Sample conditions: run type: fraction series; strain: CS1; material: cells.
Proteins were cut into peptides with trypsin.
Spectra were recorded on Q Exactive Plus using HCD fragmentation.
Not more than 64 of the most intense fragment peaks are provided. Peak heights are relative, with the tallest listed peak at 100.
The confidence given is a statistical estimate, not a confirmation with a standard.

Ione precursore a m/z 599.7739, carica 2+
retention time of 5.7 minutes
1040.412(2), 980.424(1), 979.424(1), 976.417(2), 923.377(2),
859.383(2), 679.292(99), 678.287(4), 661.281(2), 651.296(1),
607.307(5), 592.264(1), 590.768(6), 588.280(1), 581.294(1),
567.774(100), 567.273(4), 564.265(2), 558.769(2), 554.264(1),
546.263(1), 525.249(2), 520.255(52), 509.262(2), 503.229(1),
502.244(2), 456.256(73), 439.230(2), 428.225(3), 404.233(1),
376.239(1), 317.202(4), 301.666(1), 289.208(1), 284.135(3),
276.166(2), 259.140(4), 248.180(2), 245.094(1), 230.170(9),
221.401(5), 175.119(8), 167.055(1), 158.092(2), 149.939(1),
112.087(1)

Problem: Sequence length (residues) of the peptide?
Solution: 8 residues.

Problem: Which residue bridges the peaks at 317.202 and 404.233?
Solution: Observed difference: 87.031. Matching residue: serine (S). Residue mass: 87.032.

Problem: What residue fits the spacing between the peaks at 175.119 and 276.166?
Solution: The gap amounts to 101.047; the matching residue is threonine (T) at residue mass 101.048.

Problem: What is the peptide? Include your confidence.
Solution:
1) [TMT6plex]-SSC[Carbamidomethyl]DPM[Oxidation]TR	high

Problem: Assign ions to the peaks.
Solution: 112.087 -> imm. R-NH3, 158.092 -> y1-NH3, 175.119 -> y1, 230.170 -> cleaved tag, 245.094 -> internal PM[Oxidation], 259.140 -> y2-NH3, 276.166 -> y2, 289.208 -> a1, 317.202 -> b1, 376.239 -> a2, 404.233 -> b2, 456.256 -> y4-CH4SO, 502.244 -> y4-H2O, 503.229 -> y4-NH3, 520.255 -> y4, 564.265 -> b3, 567.774 -> precursor-CH4SO++, 590.768 -> precursor-H2O++, 651.296 -> a4, 661.281 -> b4-H2O, 679.292 -> b4, 859.383 -> b6-CH4SO, 923.377 -> b6

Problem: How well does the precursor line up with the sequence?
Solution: m/z calculated: 599.7733. Resulting error: +1.0 ppm.

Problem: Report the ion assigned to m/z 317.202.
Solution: The ion observed at m/z 317.202 is b1. It represents the first residue (S), charge 1+.

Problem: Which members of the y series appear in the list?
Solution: y1, y2 and y4.